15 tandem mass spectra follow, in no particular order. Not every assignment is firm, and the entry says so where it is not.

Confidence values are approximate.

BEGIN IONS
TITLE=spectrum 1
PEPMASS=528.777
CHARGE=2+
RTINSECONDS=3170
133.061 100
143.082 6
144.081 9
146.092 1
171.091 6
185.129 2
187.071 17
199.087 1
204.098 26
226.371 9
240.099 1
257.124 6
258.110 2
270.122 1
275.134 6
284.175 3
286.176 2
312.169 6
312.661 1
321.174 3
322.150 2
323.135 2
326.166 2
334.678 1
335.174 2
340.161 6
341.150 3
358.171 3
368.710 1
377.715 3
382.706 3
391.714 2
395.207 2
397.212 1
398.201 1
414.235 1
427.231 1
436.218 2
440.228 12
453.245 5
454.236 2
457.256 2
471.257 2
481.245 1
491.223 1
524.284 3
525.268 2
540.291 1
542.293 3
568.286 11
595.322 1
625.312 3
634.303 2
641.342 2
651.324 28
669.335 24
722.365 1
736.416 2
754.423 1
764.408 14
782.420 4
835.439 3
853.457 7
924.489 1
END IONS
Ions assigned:
133.06,y1
143.08,internal-AA
185.13,internal-LA
187.07,y2-NH3
204.10,y2
257.12,y3-H2O
258.11,y3-NH3
275.13,y3
641.34,a6
651.32,b6-H2O
669.34,b6
754.42,a7
764.41,b7-H2O
782.42,b7
835.44,b8-H2O
853.46,b8
924.49,b9
Candidate: GNTPLWLAAN [65%]

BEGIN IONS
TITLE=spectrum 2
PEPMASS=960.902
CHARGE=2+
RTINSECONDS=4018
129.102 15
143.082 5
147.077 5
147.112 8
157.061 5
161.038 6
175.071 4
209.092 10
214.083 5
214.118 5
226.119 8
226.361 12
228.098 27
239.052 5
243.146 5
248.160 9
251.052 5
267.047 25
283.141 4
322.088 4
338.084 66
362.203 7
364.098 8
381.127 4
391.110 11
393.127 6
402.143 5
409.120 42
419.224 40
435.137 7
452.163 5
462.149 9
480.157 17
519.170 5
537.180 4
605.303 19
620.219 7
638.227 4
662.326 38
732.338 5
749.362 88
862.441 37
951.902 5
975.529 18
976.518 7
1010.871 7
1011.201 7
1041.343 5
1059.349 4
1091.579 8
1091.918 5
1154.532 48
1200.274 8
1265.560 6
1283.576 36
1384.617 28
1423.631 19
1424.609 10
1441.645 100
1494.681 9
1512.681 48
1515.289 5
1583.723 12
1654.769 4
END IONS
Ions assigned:
129.10,y1-H2O
147.11,y1
214.12,internal-AAA
248.16,y2
362.20,y3
419.22,y4
605.30,y5
662.33,y6
749.36,y7
862.44,y8
951.90,parent-H2O(2+)
975.53,y9
1041.34,b10-H2O
Candidate: SC[Carbamidomethyl]AAAGTEC[Carbamidomethyl]LISGWGNTK with a potassium ion in place of a proton (+37.956 Da) (unlocalised) [90%]

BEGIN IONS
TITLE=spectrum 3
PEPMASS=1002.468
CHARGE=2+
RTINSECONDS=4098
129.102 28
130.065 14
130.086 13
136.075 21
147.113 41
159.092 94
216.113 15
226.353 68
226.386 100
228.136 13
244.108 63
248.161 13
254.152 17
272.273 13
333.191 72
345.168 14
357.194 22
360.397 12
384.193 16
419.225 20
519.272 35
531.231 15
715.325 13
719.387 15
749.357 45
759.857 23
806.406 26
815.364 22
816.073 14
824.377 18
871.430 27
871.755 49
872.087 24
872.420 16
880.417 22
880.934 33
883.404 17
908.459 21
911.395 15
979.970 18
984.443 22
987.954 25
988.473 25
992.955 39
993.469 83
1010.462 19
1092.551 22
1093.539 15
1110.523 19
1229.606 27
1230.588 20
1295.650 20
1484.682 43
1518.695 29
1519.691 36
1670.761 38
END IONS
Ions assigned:
129.10,y1-H2O
130.09,y1-NH3
147.11,y1
159.09,W immonium
216.11,a2
244.11,b2
333.19,y2
357.19,b3
519.27,y3
719.39,y5
759.86,y13(2+)
806.41,y6
815.36,y14-NH3(2+)
871.43,y15-H2O(2+)
880.42,y15(2+)
883.40,a8
911.40,b8
992.96,parent-H2O(2+)
993.47,parent-NH3(2+)
1092.55,y9
1229.61,y10
1484.68,b14
1518.70,y13
1519.69,y13 M+1
1670.76,b15
Candidate: GWLQSSDHGQTSSLWWK with an M+1 precursor [90%]
Modified residues: none; Formula: C91H127N25O27; Order taken from the database: G1-W2, S5-D7, G9-T11, S13-L14

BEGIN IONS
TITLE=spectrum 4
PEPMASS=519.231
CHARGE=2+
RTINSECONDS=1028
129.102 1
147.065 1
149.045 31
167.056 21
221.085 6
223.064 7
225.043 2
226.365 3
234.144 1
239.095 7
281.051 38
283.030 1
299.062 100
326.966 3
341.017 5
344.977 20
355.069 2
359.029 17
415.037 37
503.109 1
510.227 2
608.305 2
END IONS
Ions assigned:
129.10,y1-H2O
234.14,y2
510.23,parent-H2O(2+)
608.31,y6
Candidate: QDGECGTLSK [60%]

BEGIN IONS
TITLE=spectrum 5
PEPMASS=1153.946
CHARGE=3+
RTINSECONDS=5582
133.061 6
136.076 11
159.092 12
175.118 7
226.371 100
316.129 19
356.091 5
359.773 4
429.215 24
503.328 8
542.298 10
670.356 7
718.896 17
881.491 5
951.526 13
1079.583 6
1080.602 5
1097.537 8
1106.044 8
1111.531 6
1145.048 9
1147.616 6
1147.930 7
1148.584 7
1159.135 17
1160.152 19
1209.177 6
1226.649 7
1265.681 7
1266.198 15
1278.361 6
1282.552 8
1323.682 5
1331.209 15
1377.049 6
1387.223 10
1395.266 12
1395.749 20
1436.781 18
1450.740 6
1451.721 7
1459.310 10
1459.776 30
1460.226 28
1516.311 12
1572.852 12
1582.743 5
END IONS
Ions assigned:
136.08,Y immonium
159.09,W immonium
175.12,y1
316.13,b2
429.22,b3
503.33,y4
542.30,b4
670.36,b5
718.90,y12(2+)
951.53,y8
1079.58,y9
1147.93,parent-H2O(3+)
1159.14,y20(2+)
1226.65,y10
1265.68,y22(2+)
1331.21,y23(2+)
1387.22,y24-NH3(2+)
1395.75,y24(2+)
1436.78,y12
1450.74,y25-H2O(2+)
1459.78,y25(2+)
1516.31,y26(2+)
1572.85,y27(2+)
Candidate: WELLQQ[Deamidated]MNVGTRPINLEPIFQGYIDSLKR [75%]; else WELLQQMNVGTRPINLEPIFQGYIDSLKR with an M+1 precursor [5%]
Deamidation and a 13C precursor both add about 1 Da.

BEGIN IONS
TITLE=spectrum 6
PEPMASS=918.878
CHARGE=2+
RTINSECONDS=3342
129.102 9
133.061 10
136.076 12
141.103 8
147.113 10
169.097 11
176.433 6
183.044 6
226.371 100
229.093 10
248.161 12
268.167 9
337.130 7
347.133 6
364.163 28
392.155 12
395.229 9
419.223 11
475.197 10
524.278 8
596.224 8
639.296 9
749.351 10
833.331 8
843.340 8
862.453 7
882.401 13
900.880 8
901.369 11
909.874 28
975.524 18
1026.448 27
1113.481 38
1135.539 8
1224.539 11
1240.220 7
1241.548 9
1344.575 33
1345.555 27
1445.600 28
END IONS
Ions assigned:
129.10,y1-H2O
136.08,Y immonium
147.11,y1
229.09,b4
248.16,y2
364.16,a5
392.16,b5
395.23,y3
475.20,b6-H2O
524.28,y4
596.22,b7
639.30,y5
833.33,y15(2+)
882.40,y7
909.87,parent-H2O(2+)
1026.45,y9
1113.48,y10
1224.54,y11-NH3
1241.55,y11
1344.58,y12
1445.60,y13
Candidate: GGGGYTCQSGSGWDEFTK [99%]
Modified residues: none; Formula: C78H109N21O29S; Order taken from the database: G10-S11, G12-W13

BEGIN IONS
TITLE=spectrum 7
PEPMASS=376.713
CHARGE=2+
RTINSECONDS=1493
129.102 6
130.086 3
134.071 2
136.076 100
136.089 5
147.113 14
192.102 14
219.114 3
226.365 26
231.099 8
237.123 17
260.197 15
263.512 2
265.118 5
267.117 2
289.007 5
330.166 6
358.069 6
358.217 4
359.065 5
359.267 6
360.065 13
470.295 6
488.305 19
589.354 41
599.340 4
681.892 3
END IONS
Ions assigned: none made
Candidate: no peptide assigned

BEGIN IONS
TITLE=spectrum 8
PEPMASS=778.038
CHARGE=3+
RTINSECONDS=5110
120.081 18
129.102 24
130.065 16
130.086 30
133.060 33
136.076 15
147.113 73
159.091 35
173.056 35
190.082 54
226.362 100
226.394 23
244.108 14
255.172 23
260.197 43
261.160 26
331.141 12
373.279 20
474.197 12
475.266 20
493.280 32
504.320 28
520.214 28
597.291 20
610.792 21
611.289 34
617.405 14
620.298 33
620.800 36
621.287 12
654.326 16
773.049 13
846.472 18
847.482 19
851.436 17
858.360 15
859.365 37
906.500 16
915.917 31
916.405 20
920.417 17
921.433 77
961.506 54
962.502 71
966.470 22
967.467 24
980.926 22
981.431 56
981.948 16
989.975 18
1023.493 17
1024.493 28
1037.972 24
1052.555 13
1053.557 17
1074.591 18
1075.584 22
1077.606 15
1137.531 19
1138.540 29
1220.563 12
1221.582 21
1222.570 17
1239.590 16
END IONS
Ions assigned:
129.10,y1-H2O
130.09,y1-NH3
147.11,y1
159.09,W immonium
260.20,y2
373.28,y3
504.32,y4
617.41,y5
654.33,b6
858.36,b16(2+)
Candidate: SRSQ[Deamidated]PPDGAWGEGQNM[Oxidation]LMILK [30%]; else SRSQPPDGAWGEGQN[Deamidated]M[Oxidation]LMILK [25%]; else SRSQPPDGAWGEGQ[Deamidated]NM[Oxidation]LMILK [25%]
Too few site-determining ions to place the modification firmly.

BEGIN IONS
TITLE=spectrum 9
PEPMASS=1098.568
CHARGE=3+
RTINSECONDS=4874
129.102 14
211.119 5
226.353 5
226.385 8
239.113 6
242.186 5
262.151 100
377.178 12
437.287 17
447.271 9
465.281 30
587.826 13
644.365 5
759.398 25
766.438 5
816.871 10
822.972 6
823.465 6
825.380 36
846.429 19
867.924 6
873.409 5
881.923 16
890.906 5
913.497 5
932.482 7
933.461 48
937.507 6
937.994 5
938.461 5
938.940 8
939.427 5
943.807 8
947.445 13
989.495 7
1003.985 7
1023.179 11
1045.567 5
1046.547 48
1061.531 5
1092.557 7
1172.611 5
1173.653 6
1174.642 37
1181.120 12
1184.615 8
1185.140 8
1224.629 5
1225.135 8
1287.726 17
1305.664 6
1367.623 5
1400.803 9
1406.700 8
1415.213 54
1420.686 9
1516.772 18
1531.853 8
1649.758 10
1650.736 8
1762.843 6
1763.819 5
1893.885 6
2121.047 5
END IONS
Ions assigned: none made
Candidate: none found

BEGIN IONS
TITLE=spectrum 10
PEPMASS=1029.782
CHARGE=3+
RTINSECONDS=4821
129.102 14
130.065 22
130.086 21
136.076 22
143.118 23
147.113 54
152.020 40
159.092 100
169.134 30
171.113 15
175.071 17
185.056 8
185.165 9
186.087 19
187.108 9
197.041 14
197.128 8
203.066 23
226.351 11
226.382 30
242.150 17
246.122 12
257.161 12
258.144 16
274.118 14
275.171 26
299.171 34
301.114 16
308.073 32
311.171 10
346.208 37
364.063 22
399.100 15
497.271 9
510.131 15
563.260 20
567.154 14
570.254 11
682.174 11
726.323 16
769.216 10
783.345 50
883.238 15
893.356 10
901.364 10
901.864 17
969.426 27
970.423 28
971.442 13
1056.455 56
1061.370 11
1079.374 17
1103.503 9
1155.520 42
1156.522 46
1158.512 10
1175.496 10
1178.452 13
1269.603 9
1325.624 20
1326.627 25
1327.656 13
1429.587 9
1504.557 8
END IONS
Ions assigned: none made
Candidate: unknown

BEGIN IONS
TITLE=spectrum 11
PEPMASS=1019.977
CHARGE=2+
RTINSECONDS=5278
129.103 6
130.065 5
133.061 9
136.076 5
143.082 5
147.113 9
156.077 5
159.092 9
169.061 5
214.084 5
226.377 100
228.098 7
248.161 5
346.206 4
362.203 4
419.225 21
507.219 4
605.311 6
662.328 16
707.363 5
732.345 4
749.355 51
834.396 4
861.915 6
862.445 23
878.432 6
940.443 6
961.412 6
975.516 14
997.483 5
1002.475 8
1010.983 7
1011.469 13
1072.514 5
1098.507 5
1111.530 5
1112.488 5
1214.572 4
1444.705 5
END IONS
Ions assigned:
129.10,y1-H2O
143.08,internal-AA
147.11,y1
159.09,W immonium
248.16,y2
362.20,y3
419.23,y4
605.31,y5
662.33,y6
732.35,y7-NH3
749.36,y7
862.45,y8
975.52,y9
1010.98,parent-H2O(2+)
1011.47,parent-NH3(2+)
Candidate: RSC[Carbamidomethyl]AAAGTEC[Carbamidomethyl]LISGWGNTK [99%]
Modified residues: carbamidomethylation on C3 and carbamidomethylation on C10; Formula: C83H135N27O29S2; Order taken from the database: R1-C10

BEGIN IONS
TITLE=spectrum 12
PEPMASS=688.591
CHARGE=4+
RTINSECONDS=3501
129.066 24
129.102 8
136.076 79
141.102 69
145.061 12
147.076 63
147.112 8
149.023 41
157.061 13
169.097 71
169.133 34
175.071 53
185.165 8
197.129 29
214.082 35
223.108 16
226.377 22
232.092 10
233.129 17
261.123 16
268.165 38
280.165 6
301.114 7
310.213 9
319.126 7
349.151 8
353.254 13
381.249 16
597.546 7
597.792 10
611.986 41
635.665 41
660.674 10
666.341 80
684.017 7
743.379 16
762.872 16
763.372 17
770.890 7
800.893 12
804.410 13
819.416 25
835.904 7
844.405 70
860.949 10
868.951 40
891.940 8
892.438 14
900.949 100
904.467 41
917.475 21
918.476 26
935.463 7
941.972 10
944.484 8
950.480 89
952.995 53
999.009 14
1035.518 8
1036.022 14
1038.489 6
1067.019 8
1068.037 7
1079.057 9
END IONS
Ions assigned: none made
Candidate: not identified

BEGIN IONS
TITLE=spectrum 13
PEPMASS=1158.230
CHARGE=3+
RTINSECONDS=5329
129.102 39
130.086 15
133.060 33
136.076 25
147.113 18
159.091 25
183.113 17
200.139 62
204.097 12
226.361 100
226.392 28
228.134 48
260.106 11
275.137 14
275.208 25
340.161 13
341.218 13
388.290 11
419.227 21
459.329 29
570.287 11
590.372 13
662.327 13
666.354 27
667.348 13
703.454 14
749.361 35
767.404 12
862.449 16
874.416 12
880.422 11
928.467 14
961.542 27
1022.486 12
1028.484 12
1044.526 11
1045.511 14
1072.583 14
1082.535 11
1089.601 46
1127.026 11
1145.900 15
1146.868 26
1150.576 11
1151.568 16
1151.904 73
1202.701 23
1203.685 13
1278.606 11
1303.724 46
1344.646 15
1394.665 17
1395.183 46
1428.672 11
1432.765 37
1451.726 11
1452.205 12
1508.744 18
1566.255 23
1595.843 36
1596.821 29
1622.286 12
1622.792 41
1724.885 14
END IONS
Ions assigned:
129.10,y1-H2O
130.09,y1-NH3
136.08,Y immonium
147.11,y1
200.14,a2
228.13,b2
275.21,y2
341.22,b3
388.29,y3
459.33,y4
570.29,b5
590.37,y5
666.35,b6-NH3
703.45,y6
767.40,b7-NH3
874.42,b15(2+)
928.47,y15(2+)
961.54,y8
1072.58,y9-NH3
1089.60,y9
1150.58,y19(2+)
1151.90,parent-H2O(3+)
1202.70,y10
1303.72,y11
1344.65,y22(2+)
1395.18,y23(2+)
1432.77,y12
1451.73,y24(2+)
1508.74,y25(2+)
1566.26,y26(2+)
1595.84,y13
1622.79,y27(2+)
1724.89,y14
Candidate: QVLDNLTMEKSDLEMQ[Deamidated]YETLQEELMALKK with an M+1 precursor [90%]
Modified residues: deamidation on Q16; Formula: C149H247N35O53S3; Order taken from the database: Q1-V2, M8-K10, S11-E14

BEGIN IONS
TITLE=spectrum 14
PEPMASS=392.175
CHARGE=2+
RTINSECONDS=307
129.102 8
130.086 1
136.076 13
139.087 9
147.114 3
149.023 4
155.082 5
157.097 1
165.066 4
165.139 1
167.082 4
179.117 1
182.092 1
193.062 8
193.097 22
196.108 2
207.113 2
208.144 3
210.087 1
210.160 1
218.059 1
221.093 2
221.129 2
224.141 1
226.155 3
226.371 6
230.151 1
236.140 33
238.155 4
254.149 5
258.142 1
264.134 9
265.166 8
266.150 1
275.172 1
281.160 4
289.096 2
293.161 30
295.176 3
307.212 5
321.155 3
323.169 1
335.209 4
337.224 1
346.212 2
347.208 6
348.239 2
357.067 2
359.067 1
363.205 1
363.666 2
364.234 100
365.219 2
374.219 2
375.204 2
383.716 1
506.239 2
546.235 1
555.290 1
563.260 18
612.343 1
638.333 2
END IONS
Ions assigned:
129.10,y1-H2O
130.09,y1-NH3
136.08,Y immonium
147.11,y1
193.10,a2
221.09,b2
258.14,y2-NH3
275.17,y2
346.21,y3
363.67,y6(2+)
506.24,y4
546.24,y5-NH3
563.26,y5
Candidate: GYGC[Carbamidomethyl]AQK [95%]
Modified residues: carbamidomethylation on C4; Formula: C32H50N10O11S; Order taken from the database: none

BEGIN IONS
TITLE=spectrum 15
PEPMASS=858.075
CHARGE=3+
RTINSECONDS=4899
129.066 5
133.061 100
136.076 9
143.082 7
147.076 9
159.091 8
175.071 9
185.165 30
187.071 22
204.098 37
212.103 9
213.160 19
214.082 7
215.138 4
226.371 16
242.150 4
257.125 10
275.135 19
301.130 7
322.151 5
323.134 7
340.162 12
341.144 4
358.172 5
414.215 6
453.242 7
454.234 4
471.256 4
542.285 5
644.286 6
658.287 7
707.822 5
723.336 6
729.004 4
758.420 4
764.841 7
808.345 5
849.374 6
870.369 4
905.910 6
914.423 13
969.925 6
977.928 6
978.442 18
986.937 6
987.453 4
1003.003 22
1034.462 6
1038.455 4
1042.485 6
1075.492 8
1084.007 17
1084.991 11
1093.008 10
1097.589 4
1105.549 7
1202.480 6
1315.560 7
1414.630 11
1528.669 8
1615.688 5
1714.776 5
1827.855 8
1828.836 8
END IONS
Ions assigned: none made
Candidate: no reliable match

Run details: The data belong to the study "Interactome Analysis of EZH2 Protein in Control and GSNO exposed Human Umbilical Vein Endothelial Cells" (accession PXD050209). Source organism: Homo sapiens. Cells treated with 100 µM GSNO for 30 min; RIPA lysis; EZH2 immunoprecipitation on protein A magnetic beads; TCEP/iodoacetamide, trypsin digestion, C18 cleanup; nanoLC C18 110 min gradient, Orbitrap Exploris 240 DDA top 20. Experimental condition: strain: HUVEC; material: endothelial cell lysate; extract: EZH2 immunoprecipitate. Proteins were proteolysed with trypsin. The mass spectrometer used was Orbitrap Exploris 240, with HCD as the fragmentation method.